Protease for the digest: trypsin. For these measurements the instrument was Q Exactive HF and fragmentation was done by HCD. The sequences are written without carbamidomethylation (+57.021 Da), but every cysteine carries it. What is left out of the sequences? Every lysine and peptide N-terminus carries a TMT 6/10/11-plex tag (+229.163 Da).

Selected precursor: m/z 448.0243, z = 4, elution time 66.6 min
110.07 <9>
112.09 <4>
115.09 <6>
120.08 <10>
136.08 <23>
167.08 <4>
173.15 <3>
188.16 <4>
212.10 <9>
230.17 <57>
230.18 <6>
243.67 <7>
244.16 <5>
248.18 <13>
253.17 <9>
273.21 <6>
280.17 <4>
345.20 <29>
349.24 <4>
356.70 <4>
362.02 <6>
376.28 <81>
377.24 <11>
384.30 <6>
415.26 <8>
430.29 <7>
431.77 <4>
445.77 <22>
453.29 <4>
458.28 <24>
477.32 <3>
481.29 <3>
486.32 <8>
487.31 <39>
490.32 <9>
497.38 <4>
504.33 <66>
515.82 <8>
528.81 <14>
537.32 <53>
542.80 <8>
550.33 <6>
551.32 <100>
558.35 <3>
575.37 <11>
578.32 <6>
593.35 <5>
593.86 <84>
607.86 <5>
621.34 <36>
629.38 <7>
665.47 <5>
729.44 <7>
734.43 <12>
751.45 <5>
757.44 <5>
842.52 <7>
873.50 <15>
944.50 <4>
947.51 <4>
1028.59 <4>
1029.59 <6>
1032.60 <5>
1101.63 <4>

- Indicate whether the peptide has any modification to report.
  No.

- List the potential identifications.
  DLYIRPNIAQK, probability 0.99

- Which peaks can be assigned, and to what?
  {"551.32": "b7(2+)", "376.28": "y1", "504.33": "y2", "230.17": "cleaved tag", "487.31": "y2-NH3", "621.34": "b3", "345.20": "b1", "458.28": "b2", "136.08": "imm(Y)", "445.77": "b5(2+)", "873.50": "b5-NH3", "734.43": "b4", "575.37": "y3", "212.10": "internal PN", "542.80": "b7-NH3(2+)", "486.32": "y2-H2O", "430.29": "a2", "593.35": "a3", "244.16": "y2-NH3(2+)", "607.86": "b8(2+)", "112.09": "imm(R-NH3)", "1101.63": "b7", "558.35": "y3-NH3", "481.29": "internal IRPN"}